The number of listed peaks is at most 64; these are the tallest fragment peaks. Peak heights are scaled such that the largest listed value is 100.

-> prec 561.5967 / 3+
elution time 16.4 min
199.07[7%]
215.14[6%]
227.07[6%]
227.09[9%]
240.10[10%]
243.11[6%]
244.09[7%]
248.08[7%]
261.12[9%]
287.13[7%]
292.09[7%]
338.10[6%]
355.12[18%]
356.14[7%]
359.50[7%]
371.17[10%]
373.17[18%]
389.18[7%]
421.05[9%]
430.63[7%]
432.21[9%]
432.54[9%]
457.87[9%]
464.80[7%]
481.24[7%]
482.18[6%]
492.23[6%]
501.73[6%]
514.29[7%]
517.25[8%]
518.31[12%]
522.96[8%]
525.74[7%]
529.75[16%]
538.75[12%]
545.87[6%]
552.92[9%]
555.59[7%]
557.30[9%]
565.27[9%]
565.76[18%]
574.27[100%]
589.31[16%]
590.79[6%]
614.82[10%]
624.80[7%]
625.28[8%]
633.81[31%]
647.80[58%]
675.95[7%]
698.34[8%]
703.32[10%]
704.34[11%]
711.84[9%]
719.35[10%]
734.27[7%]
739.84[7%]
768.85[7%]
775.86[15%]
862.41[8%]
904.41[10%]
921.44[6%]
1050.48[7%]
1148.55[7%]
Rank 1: DKEPPHGTVDAFQQN
Probability: 0.99
Modifications: none | Molecular formula: C72H107N21O26 | Calculated mass: 1681.7696 Da | Backbone bonds with an ion: 9 of 14 | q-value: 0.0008 | Protein: Seed biotin-containing protein SBP65 (LOC101504303, A0A1S2XET4) | Peptide ends: one end was not made by the enzyme
Ion assignments: 261.12 [y2 +QN]; 389.18 [y3 +Q]; 373.17 [b3 +DKE]; 704.34 [b6 +PPH]; 862.41 [b8 +GT]; 481.24 [b9(2+) +V]; 538.75 [b10(2+) +D]; 574.27 [b11(2+) +A]; 647.80 [b12(2+) +F]; 711.84 [b13(2+) +Q]; 775.86 [b14(2+) +Q]; 244.09 [y2-NH3]; 371.17 [y3-H2O]; 904.41 [y8-H2O]; 356.14 [b3-NH3]; 529.75 [b10-H2O(2+)]; 565.27 [b11-H2O(2+)]; 565.76 [b11-NH3(2+)]; 703.32 [b13-NH3(2+)]; 555.59 [precursor-H2O(3+)]; 589.31 [int(PPHGTV)]

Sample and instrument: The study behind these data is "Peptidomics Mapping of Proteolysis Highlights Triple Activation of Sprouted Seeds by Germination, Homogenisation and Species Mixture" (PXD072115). Instrument used: timsTOF Pro.